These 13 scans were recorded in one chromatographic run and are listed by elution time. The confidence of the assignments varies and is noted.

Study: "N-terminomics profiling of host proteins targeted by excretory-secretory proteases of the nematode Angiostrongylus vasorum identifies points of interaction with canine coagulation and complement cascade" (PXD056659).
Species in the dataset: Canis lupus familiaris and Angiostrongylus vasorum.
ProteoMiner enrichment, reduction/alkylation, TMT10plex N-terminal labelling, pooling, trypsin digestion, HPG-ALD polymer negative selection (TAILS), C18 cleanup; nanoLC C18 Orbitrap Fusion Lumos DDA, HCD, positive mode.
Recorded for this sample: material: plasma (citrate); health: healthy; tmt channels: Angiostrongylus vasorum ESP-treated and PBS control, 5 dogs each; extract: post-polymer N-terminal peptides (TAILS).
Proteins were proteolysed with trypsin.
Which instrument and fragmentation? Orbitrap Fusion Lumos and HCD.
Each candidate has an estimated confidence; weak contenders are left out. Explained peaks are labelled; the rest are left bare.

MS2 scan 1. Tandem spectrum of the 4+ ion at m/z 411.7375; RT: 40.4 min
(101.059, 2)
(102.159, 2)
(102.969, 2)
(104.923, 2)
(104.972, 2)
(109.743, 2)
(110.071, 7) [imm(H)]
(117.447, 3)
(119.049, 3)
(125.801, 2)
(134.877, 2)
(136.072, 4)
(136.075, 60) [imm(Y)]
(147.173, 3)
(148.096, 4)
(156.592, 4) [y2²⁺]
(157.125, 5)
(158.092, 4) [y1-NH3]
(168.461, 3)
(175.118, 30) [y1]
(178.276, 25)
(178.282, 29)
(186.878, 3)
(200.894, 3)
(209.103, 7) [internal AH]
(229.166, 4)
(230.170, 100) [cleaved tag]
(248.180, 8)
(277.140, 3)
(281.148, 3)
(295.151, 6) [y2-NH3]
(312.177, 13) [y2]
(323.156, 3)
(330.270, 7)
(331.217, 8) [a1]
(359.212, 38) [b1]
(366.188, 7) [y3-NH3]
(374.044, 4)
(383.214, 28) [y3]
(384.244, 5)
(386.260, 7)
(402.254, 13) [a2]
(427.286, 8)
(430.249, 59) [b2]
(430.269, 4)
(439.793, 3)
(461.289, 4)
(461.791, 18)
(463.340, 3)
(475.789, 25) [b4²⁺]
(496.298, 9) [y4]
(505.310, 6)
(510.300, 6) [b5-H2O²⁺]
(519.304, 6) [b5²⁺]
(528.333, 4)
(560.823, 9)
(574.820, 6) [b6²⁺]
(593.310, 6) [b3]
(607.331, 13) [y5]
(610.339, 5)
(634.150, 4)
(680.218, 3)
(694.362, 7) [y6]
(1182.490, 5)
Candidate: (tmt)-EAYK(tmt)SE(-h2o)IAHR
Est. probability: 55%
Also possible: (tmt)-EAYK(tmt)S(-h2o)EIAHR (35%)
The site of the modification is ambiguous.

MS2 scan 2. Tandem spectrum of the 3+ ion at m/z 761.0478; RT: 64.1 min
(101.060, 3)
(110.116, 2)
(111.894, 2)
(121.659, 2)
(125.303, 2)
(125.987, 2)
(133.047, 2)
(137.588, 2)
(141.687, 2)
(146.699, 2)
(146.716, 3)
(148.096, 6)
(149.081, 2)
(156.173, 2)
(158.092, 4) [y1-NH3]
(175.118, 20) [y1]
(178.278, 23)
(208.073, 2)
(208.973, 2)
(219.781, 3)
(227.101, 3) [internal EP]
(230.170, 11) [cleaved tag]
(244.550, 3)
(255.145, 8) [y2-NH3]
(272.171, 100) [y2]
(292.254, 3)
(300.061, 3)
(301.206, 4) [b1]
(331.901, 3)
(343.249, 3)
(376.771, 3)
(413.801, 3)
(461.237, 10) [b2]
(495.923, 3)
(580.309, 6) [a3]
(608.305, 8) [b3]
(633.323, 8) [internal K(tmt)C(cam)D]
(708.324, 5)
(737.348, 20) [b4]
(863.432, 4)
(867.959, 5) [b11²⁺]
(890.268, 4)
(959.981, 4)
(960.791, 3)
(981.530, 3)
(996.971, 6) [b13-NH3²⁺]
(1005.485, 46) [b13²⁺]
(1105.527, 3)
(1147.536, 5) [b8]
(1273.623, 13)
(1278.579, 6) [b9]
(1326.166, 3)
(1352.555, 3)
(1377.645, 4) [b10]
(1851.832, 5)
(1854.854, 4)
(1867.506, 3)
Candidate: (tmt)-AC(cam)FEPANQMVK(tmt)C(cam)DPR
Est. probability: 99%

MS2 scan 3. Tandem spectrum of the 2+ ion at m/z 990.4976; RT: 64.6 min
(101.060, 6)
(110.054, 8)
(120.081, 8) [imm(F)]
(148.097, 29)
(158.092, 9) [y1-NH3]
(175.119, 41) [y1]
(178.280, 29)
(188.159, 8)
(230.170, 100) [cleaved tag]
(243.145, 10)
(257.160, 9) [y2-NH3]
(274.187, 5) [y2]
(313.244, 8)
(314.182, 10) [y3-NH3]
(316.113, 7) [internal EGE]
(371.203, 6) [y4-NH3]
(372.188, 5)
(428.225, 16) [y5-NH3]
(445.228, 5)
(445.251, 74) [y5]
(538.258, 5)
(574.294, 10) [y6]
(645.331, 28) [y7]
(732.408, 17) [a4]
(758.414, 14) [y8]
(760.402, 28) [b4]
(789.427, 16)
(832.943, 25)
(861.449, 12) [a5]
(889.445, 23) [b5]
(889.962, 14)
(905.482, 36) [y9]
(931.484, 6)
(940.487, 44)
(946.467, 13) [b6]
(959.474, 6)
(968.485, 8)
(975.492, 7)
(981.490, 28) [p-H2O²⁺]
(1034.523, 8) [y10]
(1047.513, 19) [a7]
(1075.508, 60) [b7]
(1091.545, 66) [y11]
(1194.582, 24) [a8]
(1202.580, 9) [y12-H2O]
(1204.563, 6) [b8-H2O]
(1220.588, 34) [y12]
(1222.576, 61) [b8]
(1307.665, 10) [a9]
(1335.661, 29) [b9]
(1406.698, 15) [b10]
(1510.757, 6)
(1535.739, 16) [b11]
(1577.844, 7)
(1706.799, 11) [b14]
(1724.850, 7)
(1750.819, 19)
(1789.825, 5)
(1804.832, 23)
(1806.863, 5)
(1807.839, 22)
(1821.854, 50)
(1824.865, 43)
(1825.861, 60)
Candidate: (tmt)-TNSK(succ)EGEFIAEGGGVR
Est. probability: 90%

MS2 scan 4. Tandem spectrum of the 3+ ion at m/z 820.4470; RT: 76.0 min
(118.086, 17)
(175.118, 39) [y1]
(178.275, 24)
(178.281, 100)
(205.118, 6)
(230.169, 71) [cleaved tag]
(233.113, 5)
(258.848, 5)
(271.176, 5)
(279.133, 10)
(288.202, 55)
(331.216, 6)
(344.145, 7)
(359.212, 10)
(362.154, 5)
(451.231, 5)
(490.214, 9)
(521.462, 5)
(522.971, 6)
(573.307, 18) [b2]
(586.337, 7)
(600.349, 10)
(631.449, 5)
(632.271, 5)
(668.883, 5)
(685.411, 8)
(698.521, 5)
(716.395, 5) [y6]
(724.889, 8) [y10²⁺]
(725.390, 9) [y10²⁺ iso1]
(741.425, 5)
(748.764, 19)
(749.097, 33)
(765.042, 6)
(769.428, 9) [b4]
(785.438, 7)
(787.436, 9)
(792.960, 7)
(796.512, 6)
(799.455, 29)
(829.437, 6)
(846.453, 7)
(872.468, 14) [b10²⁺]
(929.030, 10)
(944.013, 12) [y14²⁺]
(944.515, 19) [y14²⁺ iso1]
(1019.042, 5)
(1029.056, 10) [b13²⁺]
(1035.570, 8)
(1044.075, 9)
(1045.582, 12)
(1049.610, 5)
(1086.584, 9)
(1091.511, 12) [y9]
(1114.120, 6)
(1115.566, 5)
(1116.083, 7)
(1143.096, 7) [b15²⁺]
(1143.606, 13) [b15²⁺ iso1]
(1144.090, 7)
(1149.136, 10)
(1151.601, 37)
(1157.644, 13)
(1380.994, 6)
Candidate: (tmt)-DK(succ)PVLEK(tmt)SQC(cam)LAEVER
Est. probability: 90%

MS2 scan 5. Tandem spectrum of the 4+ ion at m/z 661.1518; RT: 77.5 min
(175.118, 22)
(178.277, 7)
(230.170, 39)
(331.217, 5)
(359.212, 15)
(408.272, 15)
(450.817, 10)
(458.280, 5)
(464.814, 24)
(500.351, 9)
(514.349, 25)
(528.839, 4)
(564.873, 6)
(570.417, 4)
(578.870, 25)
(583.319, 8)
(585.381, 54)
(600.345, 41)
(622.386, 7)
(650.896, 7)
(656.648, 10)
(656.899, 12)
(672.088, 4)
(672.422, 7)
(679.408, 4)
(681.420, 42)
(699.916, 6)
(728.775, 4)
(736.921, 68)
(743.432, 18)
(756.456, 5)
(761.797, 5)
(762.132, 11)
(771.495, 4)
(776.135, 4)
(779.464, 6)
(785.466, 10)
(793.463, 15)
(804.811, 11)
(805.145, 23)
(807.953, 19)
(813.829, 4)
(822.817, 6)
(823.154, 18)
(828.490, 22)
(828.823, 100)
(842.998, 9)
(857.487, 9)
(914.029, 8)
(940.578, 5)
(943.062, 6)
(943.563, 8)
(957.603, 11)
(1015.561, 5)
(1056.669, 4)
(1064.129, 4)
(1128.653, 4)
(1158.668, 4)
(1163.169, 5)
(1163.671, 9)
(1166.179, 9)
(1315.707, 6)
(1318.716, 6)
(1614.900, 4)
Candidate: unassigned

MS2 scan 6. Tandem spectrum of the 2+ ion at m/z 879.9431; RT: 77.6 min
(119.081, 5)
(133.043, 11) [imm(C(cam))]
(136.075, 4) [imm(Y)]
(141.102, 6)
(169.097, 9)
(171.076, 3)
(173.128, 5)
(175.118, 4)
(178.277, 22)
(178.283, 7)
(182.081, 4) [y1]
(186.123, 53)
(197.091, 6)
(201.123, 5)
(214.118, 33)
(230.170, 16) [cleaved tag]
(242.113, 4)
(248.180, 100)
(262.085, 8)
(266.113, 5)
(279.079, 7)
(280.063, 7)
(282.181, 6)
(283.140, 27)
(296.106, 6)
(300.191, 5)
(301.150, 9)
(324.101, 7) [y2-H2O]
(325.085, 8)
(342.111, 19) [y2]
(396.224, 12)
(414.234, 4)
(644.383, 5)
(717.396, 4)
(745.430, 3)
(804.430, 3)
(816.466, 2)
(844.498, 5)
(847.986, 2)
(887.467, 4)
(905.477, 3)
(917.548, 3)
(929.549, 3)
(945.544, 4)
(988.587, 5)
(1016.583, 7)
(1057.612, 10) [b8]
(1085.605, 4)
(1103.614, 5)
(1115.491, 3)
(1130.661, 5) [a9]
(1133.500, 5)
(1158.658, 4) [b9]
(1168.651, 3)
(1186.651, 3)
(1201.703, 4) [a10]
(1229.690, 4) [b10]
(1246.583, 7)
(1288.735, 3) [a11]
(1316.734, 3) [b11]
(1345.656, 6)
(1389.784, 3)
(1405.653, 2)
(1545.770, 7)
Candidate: (tmt)-NVSLVLSDTASTC(cam)Y
Est. probability: 85%

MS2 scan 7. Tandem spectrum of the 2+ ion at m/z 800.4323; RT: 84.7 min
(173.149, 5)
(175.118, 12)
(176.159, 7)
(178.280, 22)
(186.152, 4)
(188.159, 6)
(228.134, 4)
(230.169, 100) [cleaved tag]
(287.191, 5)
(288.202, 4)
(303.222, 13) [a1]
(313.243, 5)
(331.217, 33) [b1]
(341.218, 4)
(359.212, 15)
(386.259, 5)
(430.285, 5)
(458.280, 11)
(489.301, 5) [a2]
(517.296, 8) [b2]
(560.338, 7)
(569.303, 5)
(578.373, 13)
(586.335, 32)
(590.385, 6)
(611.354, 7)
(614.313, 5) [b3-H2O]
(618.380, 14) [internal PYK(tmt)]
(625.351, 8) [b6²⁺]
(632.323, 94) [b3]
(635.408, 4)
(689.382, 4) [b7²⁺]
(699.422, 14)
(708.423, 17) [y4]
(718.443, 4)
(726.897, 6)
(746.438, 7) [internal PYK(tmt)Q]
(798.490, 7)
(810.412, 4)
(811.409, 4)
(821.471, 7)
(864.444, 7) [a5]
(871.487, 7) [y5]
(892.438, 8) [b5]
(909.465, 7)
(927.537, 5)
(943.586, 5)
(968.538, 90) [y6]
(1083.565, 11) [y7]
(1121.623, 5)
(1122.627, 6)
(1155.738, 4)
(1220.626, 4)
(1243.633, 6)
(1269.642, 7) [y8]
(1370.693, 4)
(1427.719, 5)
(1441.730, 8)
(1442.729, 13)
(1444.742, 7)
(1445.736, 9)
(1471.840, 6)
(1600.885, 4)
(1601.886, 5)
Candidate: (tmt)-TWDPYK(tmt)QGF
Est. probability: 99%

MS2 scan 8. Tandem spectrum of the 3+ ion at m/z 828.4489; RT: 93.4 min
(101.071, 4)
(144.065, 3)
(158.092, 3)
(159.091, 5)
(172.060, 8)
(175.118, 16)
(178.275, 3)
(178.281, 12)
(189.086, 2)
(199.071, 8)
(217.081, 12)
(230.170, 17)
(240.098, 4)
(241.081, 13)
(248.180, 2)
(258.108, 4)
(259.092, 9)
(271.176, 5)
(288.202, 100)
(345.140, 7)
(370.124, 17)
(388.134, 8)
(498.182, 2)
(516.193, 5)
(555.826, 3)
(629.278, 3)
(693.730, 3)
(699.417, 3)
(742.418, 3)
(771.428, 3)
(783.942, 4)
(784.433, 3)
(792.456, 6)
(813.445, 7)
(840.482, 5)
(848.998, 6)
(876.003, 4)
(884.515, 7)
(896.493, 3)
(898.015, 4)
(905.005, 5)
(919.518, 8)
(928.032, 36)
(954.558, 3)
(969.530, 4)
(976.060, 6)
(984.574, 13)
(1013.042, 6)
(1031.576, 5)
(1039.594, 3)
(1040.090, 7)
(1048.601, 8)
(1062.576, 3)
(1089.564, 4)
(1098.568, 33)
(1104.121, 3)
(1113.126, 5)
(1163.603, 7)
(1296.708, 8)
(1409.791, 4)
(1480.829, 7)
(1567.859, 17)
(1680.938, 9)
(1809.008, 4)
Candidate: not identified

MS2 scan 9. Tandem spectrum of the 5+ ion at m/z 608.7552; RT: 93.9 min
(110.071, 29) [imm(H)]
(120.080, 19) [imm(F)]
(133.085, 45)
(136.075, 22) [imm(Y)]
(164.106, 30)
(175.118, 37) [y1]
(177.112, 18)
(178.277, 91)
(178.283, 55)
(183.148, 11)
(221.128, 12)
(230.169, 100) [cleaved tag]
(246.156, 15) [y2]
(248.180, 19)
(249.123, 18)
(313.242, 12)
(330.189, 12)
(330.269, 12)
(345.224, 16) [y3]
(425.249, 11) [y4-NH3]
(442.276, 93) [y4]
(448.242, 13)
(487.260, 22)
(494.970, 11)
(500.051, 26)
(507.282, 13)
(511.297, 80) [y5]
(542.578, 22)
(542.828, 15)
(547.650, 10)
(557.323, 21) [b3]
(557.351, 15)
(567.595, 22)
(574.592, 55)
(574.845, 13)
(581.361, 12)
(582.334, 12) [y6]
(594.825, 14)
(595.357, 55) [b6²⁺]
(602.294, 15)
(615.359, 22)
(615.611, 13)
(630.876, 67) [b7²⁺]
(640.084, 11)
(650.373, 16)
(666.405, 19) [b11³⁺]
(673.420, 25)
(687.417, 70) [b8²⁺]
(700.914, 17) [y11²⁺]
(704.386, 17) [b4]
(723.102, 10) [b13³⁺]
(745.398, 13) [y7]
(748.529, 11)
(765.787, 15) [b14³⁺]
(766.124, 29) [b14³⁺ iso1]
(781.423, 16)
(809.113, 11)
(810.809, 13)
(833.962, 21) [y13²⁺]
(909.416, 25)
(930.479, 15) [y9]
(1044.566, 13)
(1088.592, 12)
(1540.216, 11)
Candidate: (tmt)-NVNFQK(tmt)AIHEK(tmt)LGQYAS(-h2o)PVAR
Est. probability: 90%

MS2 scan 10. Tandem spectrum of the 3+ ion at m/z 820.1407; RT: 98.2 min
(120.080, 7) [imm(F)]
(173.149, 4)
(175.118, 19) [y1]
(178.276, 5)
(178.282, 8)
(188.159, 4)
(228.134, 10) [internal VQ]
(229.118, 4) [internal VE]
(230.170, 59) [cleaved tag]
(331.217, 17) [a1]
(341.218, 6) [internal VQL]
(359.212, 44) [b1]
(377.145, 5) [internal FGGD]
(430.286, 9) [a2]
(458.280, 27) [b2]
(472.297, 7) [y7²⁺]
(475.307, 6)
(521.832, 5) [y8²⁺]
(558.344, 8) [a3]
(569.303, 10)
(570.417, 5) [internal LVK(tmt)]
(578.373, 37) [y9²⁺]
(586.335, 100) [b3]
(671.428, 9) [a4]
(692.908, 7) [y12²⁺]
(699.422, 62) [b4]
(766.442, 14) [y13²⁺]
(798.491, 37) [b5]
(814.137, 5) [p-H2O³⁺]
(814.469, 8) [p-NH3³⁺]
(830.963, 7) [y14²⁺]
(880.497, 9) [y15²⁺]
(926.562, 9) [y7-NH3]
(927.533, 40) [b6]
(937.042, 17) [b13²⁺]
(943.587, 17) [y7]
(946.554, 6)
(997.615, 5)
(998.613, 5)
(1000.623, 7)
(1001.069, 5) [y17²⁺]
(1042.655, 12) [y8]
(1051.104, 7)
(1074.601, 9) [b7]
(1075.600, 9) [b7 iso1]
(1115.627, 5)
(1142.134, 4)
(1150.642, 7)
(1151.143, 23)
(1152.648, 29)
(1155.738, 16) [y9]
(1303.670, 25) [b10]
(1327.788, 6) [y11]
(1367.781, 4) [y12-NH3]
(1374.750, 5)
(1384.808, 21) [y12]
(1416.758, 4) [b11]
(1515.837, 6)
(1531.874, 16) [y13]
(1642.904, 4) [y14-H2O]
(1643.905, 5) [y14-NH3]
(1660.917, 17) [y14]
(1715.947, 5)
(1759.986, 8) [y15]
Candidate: (tmt)-EVQLVEFGGDLVK(tmt)PGGSLR
Est. probability: 75%

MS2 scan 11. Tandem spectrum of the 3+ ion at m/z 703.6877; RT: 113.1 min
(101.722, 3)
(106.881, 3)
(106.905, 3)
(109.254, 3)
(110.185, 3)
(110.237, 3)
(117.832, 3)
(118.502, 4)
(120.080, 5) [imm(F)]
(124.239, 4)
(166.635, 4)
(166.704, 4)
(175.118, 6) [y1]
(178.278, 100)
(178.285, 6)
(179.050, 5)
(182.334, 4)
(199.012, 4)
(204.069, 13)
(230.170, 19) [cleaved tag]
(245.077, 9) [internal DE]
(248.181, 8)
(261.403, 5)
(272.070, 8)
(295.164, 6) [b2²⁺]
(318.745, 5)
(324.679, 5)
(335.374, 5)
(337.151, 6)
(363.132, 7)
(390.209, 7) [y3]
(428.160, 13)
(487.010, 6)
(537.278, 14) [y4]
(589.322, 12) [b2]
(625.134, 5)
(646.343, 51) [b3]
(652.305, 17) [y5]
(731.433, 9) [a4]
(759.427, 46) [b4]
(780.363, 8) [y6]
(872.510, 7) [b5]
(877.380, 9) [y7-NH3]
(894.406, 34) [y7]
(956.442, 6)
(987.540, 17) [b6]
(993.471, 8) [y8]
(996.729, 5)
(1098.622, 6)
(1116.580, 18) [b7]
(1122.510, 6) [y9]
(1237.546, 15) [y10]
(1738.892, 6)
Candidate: (tmt)-MK(succ)GLIDEVNQDFTNR
Est. probability: 90%

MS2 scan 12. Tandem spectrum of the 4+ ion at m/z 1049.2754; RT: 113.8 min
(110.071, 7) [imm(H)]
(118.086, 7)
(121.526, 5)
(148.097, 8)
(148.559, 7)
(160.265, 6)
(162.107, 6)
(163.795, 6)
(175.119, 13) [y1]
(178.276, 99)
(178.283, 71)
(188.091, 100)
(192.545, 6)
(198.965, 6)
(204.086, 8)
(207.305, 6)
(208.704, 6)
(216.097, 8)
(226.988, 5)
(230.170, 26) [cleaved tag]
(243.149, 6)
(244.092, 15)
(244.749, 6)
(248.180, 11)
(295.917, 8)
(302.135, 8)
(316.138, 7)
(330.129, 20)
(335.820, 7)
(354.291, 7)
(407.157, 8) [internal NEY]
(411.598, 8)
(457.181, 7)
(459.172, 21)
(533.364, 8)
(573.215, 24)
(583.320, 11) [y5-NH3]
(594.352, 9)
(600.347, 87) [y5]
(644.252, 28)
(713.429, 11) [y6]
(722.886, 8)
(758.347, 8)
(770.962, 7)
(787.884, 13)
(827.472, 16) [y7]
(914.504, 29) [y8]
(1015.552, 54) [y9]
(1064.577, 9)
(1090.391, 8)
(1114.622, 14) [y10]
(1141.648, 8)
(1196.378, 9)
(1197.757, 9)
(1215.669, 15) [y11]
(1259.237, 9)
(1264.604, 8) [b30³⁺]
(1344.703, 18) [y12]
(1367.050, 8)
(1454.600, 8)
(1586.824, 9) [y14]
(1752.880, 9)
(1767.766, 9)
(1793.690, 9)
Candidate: (tmt)-DNENAINEYSSELEK(succ)HQLYIEETVTSNIPTNLR picked at isotope +1
Est. probability: 30%

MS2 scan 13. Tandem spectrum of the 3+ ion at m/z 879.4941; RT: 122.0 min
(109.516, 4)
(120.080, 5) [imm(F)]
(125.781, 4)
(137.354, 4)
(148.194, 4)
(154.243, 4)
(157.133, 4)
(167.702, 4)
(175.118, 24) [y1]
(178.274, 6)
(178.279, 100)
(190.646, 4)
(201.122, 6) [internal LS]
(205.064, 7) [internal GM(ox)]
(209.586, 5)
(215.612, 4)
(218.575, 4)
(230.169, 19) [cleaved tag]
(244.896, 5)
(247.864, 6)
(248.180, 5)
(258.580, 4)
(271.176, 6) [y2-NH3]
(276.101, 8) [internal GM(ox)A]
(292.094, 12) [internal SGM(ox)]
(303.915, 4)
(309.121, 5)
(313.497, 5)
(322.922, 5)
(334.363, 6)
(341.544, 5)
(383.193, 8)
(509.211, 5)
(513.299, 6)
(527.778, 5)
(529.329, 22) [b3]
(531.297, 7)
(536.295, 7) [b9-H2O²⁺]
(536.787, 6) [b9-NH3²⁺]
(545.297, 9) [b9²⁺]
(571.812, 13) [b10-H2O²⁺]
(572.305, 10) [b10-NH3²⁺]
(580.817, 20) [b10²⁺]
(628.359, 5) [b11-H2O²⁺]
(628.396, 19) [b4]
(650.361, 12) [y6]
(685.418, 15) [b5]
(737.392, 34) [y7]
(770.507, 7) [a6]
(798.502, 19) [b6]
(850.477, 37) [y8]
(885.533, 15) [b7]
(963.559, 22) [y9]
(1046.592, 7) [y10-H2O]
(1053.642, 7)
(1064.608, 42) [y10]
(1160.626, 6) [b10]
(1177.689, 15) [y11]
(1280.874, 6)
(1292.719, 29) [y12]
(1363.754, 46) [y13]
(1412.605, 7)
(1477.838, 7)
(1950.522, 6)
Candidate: NGK(tmt)VGLSGM(ox)AIADITLLSGFSALR
Est. probability: 99%